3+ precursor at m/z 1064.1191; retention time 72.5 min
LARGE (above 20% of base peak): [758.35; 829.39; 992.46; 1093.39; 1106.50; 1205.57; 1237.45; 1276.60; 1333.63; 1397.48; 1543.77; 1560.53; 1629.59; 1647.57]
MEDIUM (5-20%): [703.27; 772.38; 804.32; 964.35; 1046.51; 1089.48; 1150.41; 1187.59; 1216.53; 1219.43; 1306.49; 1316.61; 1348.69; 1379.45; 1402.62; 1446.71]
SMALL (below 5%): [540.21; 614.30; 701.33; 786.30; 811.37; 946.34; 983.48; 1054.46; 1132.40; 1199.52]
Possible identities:
- HGTDEYTC(+57.02)EGSC(+57.02)YSPIGAVNYAGSSHSQR: 99%
Molecular formula: C131H192N40O50S2 | Mass error: +6.3 ppm | Explained intensity: 86% | Cleavages seen: 20 of 28 | Protein match: P-type Ca(2+) transporter (BN1205_025160, B6KJD0) | Location: 417-445 | Measured neutral mass: 3189.335 Da | Order taken from the database: H1-E5, S25-R29
Annotated peaks:
ion	m/z
y5+	614.30
y6+ +S	701.33
y7+ +G	758.35
y8+ +A	829.39
y9+ +Y	992.46
y10+ +N	1106.50
y11+ +V	1205.57
y12+ +A	1276.60
y13+ +G	1333.63
y14+ +I	1446.71
y15+ +P	1543.77
y15++	772.38
b5+	540.21
b6+ +Y	703.27
b7+ +T	804.32
b8+ +C(+57.02)	964.35
b9+ +E	1093.39
b10+ +G	1150.41
b11+ +S	1237.45
b12+ +C(+57.02)	1397.48
b13+ +Y	1560.53
b14+ +S	1647.57
y10-NH3+	1089.48
y13-NH3+	1316.61
b7-H2O+	786.30
b8-H2O+	946.34
b10-H2O+	1132.40
b11-H2O+	1219.43

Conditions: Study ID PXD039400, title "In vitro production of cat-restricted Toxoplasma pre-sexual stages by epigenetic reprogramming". Organisms in this study: Homo sapiens and Toxoplasma gondii RH. Experimental condition: strain: RH AP2XII-1 mAID / AP2XI-2 mAID; material: infected human foreskin fibroblast cells; genotype: AP2XII-1 and AP2XI-2 conditional double knockdown (auxin-inducible degron); treatment: indole-3-acetic acid (AP2 depletion); time: 48 h; medium: DMEM with 10% fetal bovine serum. Enzymatic digestion was performed using trypsin. Which instrument? Q Exactive HF.